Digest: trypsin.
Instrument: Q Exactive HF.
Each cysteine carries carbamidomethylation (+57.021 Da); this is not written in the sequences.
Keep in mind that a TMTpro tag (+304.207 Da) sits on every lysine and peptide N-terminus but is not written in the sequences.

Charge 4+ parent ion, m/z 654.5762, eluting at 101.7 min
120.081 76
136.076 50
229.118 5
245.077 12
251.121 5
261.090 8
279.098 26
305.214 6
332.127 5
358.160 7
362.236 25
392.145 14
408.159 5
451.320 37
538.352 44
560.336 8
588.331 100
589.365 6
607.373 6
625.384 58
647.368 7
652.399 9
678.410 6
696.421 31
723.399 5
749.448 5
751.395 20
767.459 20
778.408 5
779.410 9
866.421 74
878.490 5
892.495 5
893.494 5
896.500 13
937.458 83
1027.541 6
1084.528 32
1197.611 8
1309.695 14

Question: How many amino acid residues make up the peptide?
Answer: A total of 18 residues.

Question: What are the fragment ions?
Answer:
y1+ +K 451.320
y2+ +S 538.352
y3+ +S 625.384
y4+ +A 696.421
y5+ +A 767.459
y6+ +E 896.500
y7+ +M 1027.541
b1+ +G 362.236
b3+ +PE 588.331
b4+ +Y 751.395
b5+ +D 866.421
b6+ +A 937.458
b7+ +F 1084.528
b8+ +L 1197.611
y3-H2O+ 607.373
y4-H2O+ 678.410
y5-H2O+ 749.448
y6-H2O+ 878.490
a3+ 560.336
a4+ 723.399
internal-LD 229.118
internal-DE 245.077
internal-ME 261.090
internal-YD 279.098
internal-MEA 332.127
internal-LDE 358.160
internal-DEF 392.145
internal-EFM 408.159
Imm-F 120.081
Imm-Y 136.076
cleaved tag 305.214

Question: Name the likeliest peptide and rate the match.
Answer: {"GPEYDAFLDEFMEAASSK": "99%"}

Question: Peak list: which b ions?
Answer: b1, b3, b4, b5, b6, b7 and b8.

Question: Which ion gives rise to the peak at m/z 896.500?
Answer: Assignment for m/z 896.500: y6+, i.e. the last 6 residues (EAASSK), charge 1+.

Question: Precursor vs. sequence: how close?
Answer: The calculated m/z equals 654.5762; accordingly, the error equals 0.0 ppm.